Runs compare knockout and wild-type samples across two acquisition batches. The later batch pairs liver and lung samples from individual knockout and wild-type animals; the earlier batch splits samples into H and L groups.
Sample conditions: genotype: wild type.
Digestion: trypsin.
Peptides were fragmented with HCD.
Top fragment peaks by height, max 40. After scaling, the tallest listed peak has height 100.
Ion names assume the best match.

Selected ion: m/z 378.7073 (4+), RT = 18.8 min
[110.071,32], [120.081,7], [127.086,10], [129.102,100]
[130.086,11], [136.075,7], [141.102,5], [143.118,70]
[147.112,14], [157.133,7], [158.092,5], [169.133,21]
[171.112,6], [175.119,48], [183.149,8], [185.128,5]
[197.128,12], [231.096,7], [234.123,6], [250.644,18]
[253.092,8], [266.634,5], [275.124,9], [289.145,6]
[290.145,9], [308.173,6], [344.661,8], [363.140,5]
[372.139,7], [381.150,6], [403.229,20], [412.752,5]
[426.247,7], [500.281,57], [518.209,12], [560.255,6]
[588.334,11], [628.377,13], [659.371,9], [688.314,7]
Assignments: 110.071 (Imm-H), 143.118 (a1), 158.092 (y1-NH3), 169.133 (int PV-CO), 171.112 (b1), 175.119 (y1), 197.128 (int PV), 250.644 (y4^2), 253.092 (int HD), 275.124 (int HH), 290.145 (y2), 308.173 (b2), 344.661 (b5^2), 381.150 (int HDQ), 403.229 (y3), 412.752 (y7^2), 500.281 (y4), 518.209 (int HHDQ), 560.255 (b4), 628.377 (y5), 688.314 (b5)
Leading candidate: (cam)-IHHDQPVKPLDR - likely, 70%; else IH(cam)HDQPVKPLDR - unlikely, 10%; else IHH(cam)DQPVKPLDR - unlikely, 5%
Positional isomers that this scan does not fully resolve.
Measured neutral mass: 1510.800 Da